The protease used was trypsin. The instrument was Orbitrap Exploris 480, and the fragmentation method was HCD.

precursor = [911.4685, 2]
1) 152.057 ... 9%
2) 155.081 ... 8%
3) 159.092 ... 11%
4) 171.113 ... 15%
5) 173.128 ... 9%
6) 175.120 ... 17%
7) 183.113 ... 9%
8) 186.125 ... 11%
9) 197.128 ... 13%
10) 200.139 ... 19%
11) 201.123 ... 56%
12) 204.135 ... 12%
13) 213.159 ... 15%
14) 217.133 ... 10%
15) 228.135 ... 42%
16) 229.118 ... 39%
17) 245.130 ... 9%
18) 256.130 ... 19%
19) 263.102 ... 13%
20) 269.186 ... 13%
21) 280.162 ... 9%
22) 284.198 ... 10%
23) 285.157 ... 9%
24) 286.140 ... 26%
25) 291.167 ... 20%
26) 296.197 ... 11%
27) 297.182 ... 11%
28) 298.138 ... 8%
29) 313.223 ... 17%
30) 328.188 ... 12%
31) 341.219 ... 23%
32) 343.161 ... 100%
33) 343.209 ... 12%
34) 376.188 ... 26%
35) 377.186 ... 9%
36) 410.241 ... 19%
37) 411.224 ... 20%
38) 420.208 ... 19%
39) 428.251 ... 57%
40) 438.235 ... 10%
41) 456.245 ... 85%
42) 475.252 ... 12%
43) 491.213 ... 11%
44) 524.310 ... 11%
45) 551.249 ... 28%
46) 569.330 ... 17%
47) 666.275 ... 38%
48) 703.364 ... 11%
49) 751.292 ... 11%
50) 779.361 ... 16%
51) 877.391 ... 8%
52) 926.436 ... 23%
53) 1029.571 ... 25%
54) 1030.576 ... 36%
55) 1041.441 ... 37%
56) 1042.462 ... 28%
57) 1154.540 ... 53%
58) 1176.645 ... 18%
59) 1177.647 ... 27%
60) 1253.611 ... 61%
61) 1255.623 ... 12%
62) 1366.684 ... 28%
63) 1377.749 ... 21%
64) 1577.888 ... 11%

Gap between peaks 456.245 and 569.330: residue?
With a residue mass of 113.084, leucine or isoleucine (L/I) matches the gap of 113.085.

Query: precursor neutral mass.
1820.922 Da, found by subtracting 1.00728 from the m/z and multiplying the difference by 2.

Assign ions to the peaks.
y2 (204.135) | y3 (291.167) | y4 (420.208) | y5 (551.249) | y6 (666.275) | y7 (779.361) | y8 (926.436) | y10 (1154.540) | y11 (1253.611) | y12 (1366.684) | b2 (229.118) | b3 (286.140) | b4 (343.161) | b5 (456.245) | b6 (569.330) | y2-18 (186.125) | b5-18 (438.235) | a2 (201.123) | a5 (428.251) | internal LG (171.113) | internal IV (213.159) | internal LGG (228.135) | internal DF (263.102) | internal GLI (284.198) | internal VID (328.188) | internal LGGL (341.219) | internal IDF (376.188) | internal VIDF (475.252) | internal DFID (491.213)

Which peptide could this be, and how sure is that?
{"DLGGLIVIDFIDMESGK": "high"}

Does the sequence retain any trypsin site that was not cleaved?
No, none.

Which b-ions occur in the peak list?
b2, b3, b4, b5 and b6.